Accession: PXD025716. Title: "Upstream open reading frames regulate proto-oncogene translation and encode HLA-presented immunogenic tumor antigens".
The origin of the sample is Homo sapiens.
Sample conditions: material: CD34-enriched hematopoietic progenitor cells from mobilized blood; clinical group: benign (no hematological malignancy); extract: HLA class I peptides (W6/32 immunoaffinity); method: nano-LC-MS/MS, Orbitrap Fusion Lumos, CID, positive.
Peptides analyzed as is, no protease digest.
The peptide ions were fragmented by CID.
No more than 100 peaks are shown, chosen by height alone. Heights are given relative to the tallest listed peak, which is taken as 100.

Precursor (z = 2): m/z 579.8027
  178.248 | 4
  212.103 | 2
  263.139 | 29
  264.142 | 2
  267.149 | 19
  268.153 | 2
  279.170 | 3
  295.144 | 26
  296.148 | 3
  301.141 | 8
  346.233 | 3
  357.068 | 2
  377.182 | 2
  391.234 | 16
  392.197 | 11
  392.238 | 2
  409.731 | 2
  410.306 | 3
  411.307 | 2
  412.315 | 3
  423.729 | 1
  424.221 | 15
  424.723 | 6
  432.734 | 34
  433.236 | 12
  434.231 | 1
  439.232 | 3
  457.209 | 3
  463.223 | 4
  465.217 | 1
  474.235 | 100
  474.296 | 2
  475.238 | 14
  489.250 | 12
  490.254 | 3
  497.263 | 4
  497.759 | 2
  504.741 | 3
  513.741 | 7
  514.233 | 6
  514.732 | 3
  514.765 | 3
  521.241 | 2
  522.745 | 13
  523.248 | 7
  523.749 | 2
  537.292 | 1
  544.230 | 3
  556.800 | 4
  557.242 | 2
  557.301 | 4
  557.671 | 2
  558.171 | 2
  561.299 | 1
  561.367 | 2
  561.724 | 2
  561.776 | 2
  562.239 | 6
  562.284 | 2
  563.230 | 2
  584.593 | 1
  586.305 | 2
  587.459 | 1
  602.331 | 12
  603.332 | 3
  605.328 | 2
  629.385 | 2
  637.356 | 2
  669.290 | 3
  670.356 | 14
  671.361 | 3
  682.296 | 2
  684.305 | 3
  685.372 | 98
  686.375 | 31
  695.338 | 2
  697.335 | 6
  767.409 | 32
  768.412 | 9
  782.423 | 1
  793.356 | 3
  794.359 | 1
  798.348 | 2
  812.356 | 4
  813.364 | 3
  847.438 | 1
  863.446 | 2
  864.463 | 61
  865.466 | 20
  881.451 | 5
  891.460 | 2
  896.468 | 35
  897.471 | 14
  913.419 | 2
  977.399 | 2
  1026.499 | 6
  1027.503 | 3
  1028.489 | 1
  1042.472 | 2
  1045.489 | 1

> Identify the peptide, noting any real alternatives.
FFPPPVPNPF
Match confidence: confident

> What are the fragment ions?
212.10 -> int(PN) | 263.14 -> y(2) | 264.14 -> y(2) isotope | 267.15 -> a(2) | 268.15 -> a(2) isotope | 295.14 -> b(2) | 296.15 -> b(2) isotope | 377.18 -> y(3) | 391.23 -> int(PPPV) | 392.20 -> b(3) | 392.24 -> int(PPPV) isotope | 439.23 -> int(FPPP) | 457.21 -> y(4)-NH3 | 474.24 -> y(4) | 475.24 -> y(4) isotope | 489.25 -> b(4) | 490.25 -> b(4) isotope | 586.31 -> b(5) | 602.33 -> int(PPPVPN) | 603.33 -> int(PPPVPN) isotope | 670.36 -> y(6) | 671.36 -> y(6) isotope | 685.37 -> b(6) | 686.38 -> b(6) isotope | 767.41 -> y(7) | 768.41 -> y(7) isotope | 782.42 -> b(7) | 847.44 -> y(8)-NH3 | 864.46 -> y(8) | 865.47 -> y(8) isotope | 896.47 -> b(8) | 897.47 -> b(8) isotope

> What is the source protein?
Lysophosphatidylcholine acyltransferase 2 (LPCAT2, Q7L5N7), residues 35 to 44.